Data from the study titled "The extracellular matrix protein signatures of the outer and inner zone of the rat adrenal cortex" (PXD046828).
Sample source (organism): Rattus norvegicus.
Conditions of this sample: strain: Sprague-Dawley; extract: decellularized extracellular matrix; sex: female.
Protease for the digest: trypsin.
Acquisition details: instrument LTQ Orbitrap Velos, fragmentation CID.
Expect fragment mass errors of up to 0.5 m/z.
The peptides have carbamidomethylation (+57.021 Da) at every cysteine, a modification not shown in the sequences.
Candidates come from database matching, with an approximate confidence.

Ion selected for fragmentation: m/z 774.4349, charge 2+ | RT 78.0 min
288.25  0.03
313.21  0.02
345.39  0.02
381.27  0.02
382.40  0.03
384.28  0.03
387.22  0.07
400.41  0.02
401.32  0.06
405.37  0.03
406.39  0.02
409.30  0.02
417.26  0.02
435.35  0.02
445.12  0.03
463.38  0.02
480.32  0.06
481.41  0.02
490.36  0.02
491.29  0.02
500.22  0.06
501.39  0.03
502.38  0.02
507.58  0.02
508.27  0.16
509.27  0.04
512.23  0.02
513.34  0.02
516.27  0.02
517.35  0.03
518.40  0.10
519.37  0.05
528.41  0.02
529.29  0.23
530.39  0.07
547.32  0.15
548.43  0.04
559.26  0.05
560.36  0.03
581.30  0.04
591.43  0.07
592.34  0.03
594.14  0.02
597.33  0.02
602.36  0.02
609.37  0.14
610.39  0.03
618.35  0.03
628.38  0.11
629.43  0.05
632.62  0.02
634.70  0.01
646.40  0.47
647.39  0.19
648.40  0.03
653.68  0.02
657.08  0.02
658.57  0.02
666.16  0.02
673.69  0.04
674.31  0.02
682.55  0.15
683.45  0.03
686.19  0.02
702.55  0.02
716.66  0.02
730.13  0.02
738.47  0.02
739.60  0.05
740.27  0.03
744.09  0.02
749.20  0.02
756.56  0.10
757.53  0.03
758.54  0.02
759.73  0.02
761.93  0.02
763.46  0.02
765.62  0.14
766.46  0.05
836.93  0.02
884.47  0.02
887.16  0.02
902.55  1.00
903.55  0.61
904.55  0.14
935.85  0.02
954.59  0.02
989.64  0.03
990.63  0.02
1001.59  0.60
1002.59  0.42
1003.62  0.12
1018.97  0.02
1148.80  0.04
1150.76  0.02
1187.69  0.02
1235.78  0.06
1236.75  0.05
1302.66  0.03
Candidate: AIQSFVPFVDVVAR (99%)
PTMs: none
Elemental formula: C73H114N18O19
Calculated mass: 1546.8508 Da
Error: +2.9 ppm
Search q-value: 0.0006
Measured neutral mass: 1546.855 Da
Residues whose order the peaks leave open: A1-I2, P7-V9, D10-V11, A13-R14
Assigned peaks: y8 902.55, y8 13C 903.55, y9 1001.59, b6 646.40, y9 13C 1002.59, b5-H2O 529.29, b6 13C 647.39, b5 547.32, y12²⁺ 682.55, prec-H2O²⁺ 765.62, y11-H2O²⁺ 609.37, b6-H2O 628.38, y11 1235.78, y5 559.26, y11 13C 1236.75, b5 13C 548.43, y10 1148.80, b9 989.64, b12 1302.66, y3 345.39, b9 13C 990.63